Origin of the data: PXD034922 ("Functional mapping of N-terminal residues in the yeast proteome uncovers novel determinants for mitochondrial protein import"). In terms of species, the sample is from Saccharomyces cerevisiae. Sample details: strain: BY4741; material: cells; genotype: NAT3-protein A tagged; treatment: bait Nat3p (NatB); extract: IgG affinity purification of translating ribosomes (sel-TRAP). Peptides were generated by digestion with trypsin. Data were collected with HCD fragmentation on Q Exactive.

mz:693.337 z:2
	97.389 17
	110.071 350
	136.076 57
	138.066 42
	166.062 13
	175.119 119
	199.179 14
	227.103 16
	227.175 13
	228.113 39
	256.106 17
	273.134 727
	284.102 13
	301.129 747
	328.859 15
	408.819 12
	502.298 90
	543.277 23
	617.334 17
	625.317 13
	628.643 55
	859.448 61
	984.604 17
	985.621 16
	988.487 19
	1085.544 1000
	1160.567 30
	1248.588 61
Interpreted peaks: 110.071 [imm. H], 136.076 [imm. Y], 175.119 [y1], 227.103 [PE internal], 273.134 [a2], 301.129 [b2], 502.298 [y4], 543.277 [y9++], 859.448 [y7], 988.487 [y8], 1085.544 [y9]
Potential peptides:
1) HYPEIEDLVDR (0.99)
Modifications: none
Formula: C61H92N16O21
Calculated monoisotopic mass: 1384.6623 Da
Explained intensity: 89%
Cleavages seen: 5 of 10
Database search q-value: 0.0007
Organism: Saccharomyces cerevisiae
Observed mass: 1384.659 Da
Cleavage: one end was not made by the enzyme
Order taken from the database: H1-Y2, I5-D7, L8-D10